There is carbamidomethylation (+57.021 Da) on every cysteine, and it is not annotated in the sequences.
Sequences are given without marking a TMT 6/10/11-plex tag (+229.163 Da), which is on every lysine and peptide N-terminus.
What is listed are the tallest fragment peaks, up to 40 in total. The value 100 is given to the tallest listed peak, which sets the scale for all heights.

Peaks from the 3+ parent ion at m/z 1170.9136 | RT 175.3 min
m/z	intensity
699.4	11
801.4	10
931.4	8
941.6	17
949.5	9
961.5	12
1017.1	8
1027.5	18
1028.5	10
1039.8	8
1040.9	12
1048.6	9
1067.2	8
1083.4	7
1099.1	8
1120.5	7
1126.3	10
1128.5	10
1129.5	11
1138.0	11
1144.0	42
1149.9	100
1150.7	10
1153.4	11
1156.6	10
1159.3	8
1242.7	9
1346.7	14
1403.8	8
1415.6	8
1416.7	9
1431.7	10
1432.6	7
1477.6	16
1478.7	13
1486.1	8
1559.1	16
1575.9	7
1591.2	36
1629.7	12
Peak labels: 801.4 y6; 1027.5 y8 +PE; 1477.6 y12; 941.6 y16(2+); 1040.9 y18(2+) +PT; 1486.1 y27(2+); 1591.2 y29(2+) +PI; 699.4 b5; 1431.7 b12; 1629.7 b14 +PT; 1083.4 b19(2+); 1242.7 b22(2+) +SMT; 1575.9 b28(2+); 1126.3 y20(2+) or b20(2+); 1128.5 y9 or b9; 1346.7 y11 or b24-H2O(2+); 1028.5 y8+i; 1432.6 b12+i; 1478.7 y12+i
Proposed sequence: TPIGTPAM[Oxidation]NMATPTPGHIMSMTPEQLQAWR
Estimated confidence: possible, 50%
Competing matches: TPIGTPAMNM[Oxidation]ATPTPGHIMSMTPEQLQAWR (possible, 40%)
Protein: Splicing factor 3B subunit 1 (SF3B1, O75533) | Location: 358-387

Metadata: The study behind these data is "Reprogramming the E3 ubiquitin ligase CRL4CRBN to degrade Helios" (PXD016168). The sample was sourced from Homo sapiens. Sample details: run type: fraction series; strain: Jurkat; material: cells; health: T-cell acute lymphoblastic leukemia cell line; time: 4 hours; tmt channels: vehicle (DMSO) x3, ALV1 1 µM, ALV2 1 µM; fraction: 1. Protease: trypsin. Instrument: Orbitrap Fusion Lumos; fragmentation: CID. MS2 resolution: low (0.5 m/z tolerance).